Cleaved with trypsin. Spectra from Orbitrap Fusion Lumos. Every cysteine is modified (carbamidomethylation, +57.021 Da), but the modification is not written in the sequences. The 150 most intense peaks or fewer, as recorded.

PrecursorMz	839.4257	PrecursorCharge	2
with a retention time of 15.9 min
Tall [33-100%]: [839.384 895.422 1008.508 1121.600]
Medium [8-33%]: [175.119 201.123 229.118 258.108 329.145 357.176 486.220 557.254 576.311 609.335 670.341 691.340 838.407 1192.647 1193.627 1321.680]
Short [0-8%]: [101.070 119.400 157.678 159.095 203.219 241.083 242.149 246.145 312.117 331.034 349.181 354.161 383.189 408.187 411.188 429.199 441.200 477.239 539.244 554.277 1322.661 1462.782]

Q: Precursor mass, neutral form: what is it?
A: It comes to 1676.837 Da, via (m/z − 1.00728) × 2.

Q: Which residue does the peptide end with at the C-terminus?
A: Arginine, symbol R.

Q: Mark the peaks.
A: 175.119 y1, 349.181 y3, 477.239 y4, 576.311 y5, 691.340 y6, 895.422 y8, 1008.508 y9, 1121.600 y10, 1192.647 y11, 1321.680 y12, 229.118 b2, 357.176 b3, 486.220 b4, 557.254 b5, 670.341 b6, 411.188 y7-17^2+, 539.244 b5-18, 201.123 a2, 242.149 int. LQ, 258.108 int. QE, 329.145 int. QEA, 101.070 imm(Q)

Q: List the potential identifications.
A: DLQEALLGFDVQSSR [0.99]

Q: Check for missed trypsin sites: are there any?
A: None were missed.

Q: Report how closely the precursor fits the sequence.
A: The error is -0.1 ppm relative to the theoretical m/z of 839.4258.

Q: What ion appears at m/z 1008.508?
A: It is y9 at m/z 1008.508: the last 9 residues (LGFDVQSSR), charge 1+.